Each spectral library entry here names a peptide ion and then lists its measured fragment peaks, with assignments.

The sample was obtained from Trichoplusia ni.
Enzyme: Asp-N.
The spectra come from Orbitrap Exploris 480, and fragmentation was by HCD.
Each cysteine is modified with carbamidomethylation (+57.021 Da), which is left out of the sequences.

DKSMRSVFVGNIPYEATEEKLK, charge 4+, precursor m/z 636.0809
'120.081' '27' immonium F
'120.235' '8'
'129.102' '76' y1-H2O+
'130.453' '9'
'136.076' '18' immonium Y
'147.113' '17' y1+
'172.072' '13' GN internal
'179.747' '10'
'198.658' '9'
'199.104' '9'
'233.129' '44' PY-CO internal
'261.124' '29' PY internal
'268.130' '10'
'331.162' '9' b3+
'339.149' '8'
'359.699' '9'
'388.291' '12' y3+
'390.167' '31' PYE internal
'417.314' '10'
'459.606' '9'
'476.241' '21' b8++
'511.774' '11'
'516.767' '10' b9-H2O++
'517.336' '16' y4+
'525.775' '20' b9++
'554.286' '27' b10++
'589.103' '13'
'595.812' '9'
'602.798' '14' b11-NH3++
'604.313' '52' y10++
'611.307' '100' b11++
'646.380' '11' y5+
'653.852' '24'
'654.352' '25'
'654.526' '11'
'667.850' '39' b12++
'694.381' '36'
'705.904' '10'
'737.897' '15'
'747.429' '38' y6+
'785.914' '23'
'804.398' '17' b7+
'817.919' '13'
'818.468' '53' y7+
'853.431' '13' b15-H2O++
'910.148' '10'
'929.496' '13' y8-H2O+
'947.508' '57' y8+
'951.479' '15' b8+
'978.489' '27'
'1061.527' '10'
'1107.565' '14' b10+
'1110.571' '38' y9+
'1207.617' '66' y10+
'1221.608' '37' b11+
'1334.690' '10' b12+
'2596.335' '11'
Confidence: 0.99

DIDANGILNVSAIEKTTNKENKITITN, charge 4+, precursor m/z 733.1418
'129.102' '4'
'133.061' '11' y1+
'141.103' '3'
'143.118' '3' GI-CO internal
'156.102' '4'
'159.077' '6' SA internal
'171.113' '2' GI internal
'172.072' '6' NG internal
'183.113' '4'
'186.124' '4' NV-CO internal
'187.072' '6' DA internal
'187.144' '2' IT-CO internal
'201.123' '100' a2+
'214.118' '2' NV internal
'215.139' '3' IT internal
'225.098' '3'
'228.134' '6' LN internal
'229.118' '23' b2+
'234.109' '12' y2+
'240.135' '3'
'243.109' '3' ANG internal
'253.093' '12'
'285.156' '8' NGI internal
'301.114' '3' DAN internal
'311.171' '4'
'344.146' '17' b3+
'358.136' '11' DANG internal
'415.182' '3' b4+
'426.198' '7'
'443.225' '4'
'454.193' '3'
'471.220' '3'
'607.807' '5'
'744.748' '5'
'752.924' '3' y13++
'780.425' '2'
'817.440' '2' y14++
'827.455' '2'
'835.962' '2'
'836.465' '6'
'858.453' '2'
'873.988' '2' y15++
'886.489' '4'
'886.987' '6'
'892.499' '3'
'909.504' '3' y16++
'935.017' '3'
'943.024' '5'
'944.510' '7' y17-NH3++
'953.020' '15' y17++
'985.040' '2'
'991.059' '3'
'993.553' '4' y18-H2O++
'994.047' '5' y18-NH3++
'999.563' '6'
'1002.554' '9' y18++
'1050.093' '4'
'1051.073' '5'
'1059.575' '11' y19++
'1107.602' '5' y20-NH3++
'1116.116' '16' y20++
'1201.167' '2' y22++
'1214.603' '19'
'1376.737' '2' y12+
Confidence: 0.99

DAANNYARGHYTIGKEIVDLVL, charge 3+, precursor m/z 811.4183
'120.081' '40'
'129.103' '42'
'132.102' '46' y1+
'136.076' '37' immonium Y
'159.077' '70' a2+
'185.166' '46'
'187.072' '98' b2+
'201.124' '36' DL-CO internal
'213.160' '27' y2-H2O+
'215.140' '21' TI internal
'229.119' '45' DL internal
'231.170' '60' y2+
'258.109' '23' b3+
'328.188' '23' IVD internal
'521.744' '35'
'522.246' '44'
'535.743' '71' b10++
'603.274' '20'
'611.283' '24'
'616.647' '18'
'617.276' '26' b11++
'625.646' '32'
'626.307' '19'
'649.333' '62'
'658.793' '33' b12-H2O++
'667.801' '44' b12++
'681.682' '30'
'691.337' '32'
'697.011' '56'
'715.355' '19'
'720.037' '33'
'725.373' '42'
'730.034' '18'
'734.704' '27'
'752.852' '19' b14++
'753.363' '20'
'755.431' '21'
'816.901' '26' b15++
'817.400' '30' b15++ 13C
'844.941' '23'
'866.429' '19'
'872.416' '51' b16-H2O++
'881.421' '85' b16++
'894.455' '22'
'916.974' '19'
'923.969' '19'
'924.465' '28'
'930.952' '27'
'933.970' '28'
'937.963' '79' b17++
'947.974' '19'
'973.501' '21'
'987.495' '61' b18++
'995.475' '28'
'1036.498' '29' b19-NH3++
'1045.009' '100' b19++
'1052.524' '18'
'1070.481' '39' b10+
'1093.544' '23'
'1101.553' '50' b20++
'1102.052' '77' b20++ 13C
'1233.547' '29' b11+
'1334.581' '27' b12+
'1447.673' '39' b13+
Confidence: 0.90

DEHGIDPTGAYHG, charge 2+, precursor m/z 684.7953
'129.103' '9'
'136.076' '18' immonium Y
'138.066' '5'
'156.077' '5'
'195.088' '14' y2-H2O+
'213.098' '100' y2+
'217.082' '6' a2+
'221.104' '3'
'249.099' '5' EH-H2O internal
'267.109' '9' EH internal
'301.131' '8' YH internal
'308.172' '5' HGI internal
'324.131' '4' EHG internal
'327.167' '5' PTGA internal
'341.125' '3'
'346.116' '3'
'352.126' '4'
'364.126' '18' b3-H2O+
'376.161' '24' y3+
'382.136' '40' b3+
'421.148' '3' b4-H2O+
'423.199' '22' HGID internal
'439.157' '43' b4+
'447.200' '5' y4+
'452.694' '5' b9-H2O++
'461.699' '4' b9++
'490.230' '5' PTGAY internal
'504.219' '11' y5+
'524.246' '10' a5+
'534.232' '4' b5-H2O+
'552.241' '23' b5+
'553.754' '4' y11-H2O++
'562.760' '37' y11++
'599.294' '6'
'605.264' '8' y6+
'612.299' '3'
'627.290' '13' PTGAYH internal
'649.261' '7' b6-H2O+
'667.269' '55' b6+
'675.788' '4' parent-H2O++
'676.293' '5' parent-H2O++ 13C
'702.322' '81' y7+
'714.322' '4'
'742.317' '4'
'749.358' '6'
'775.366' '7'
'817.347' '22' y8+
'827.336' '3'
'835.863' '6'
'847.362' '4' b8-H2O+
'884.434' '4'
'894.406' '4'
'912.422' '19' y9-H2O+
'922.392' '5' b9+
'930.435' '7' y9+
'965.433' '6' a10+
'969.446' '4' y10-H2O+
'975.422' '3' b10-H2O+
'987.453' '41' y10+
'993.429' '27' b10+
'1124.518' '4' y11+
'1128.494' '10' a11+
'1138.481' '4' b11-H2O+
'1156.488' '24' b11+
Confidence: 0.99

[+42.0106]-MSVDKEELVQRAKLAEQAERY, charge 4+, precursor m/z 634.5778
'129.102' '60'
'135.827' '9'
'146.064' '71' a1+
'154.351' '9'
'159.113' '41' SV-CO internal
'174.059' '38' b1+
'187.108' '10' SV internal
'213.538' '9'
'226.119' '25'
'261.090' '24' b2+
'264.169' '13'
'324.658' '13' y5-H2O++
'389.493' '10'
'479.938' '10'
'485.231' '10'
'527.332' '52'
'538.264' '38' y4+
'548.160' '11'
'565.056' '11'
'570.060' '12'
'587.314' '17'
'591.569' '31'
'591.820' '21'
'593.813' '16'
'595.989' '11'
'612.720' '17'
'618.575' '10'
'630.075' '15' parent-H2O++++
'630.328' '22' parent-NH3++++
'630.578' '20' parent-NH3++++ 13C
'631.932' '14'
'638.148' '10'
'666.322' '37' y5+
'672.035' '12'
'672.696' '11'
'687.712' '35' y17+++
'692.388' '14'
'693.652' '9'
'720.382' '13'
'726.051' '37' y18+++
'728.380' '10'
'734.067' '11'
'759.077' '17' y19+++
'764.044' '100'
'764.454' '9'
'781.430' '16' y13++
'781.936' '18' y13++ 13C
'782.424' '24'
'788.085' '63' y20+++
'795.363' '30' y6+
'838.466' '11'
'838.982' '13'
'840.078' '67'
'861.369' '14' b7+
'866.404' '25' y7+
'902.489' '22' y15++
'967.010' '32' y16++
'1080.072' '10' y18-NH3++
'1088.570' '16' y18++
'1089.578' '19' y9-H2O+
'1143.947' '10'
'1178.834' '10'
'1799.702' '12'
'1938.502' '12'
Confidence: 0.99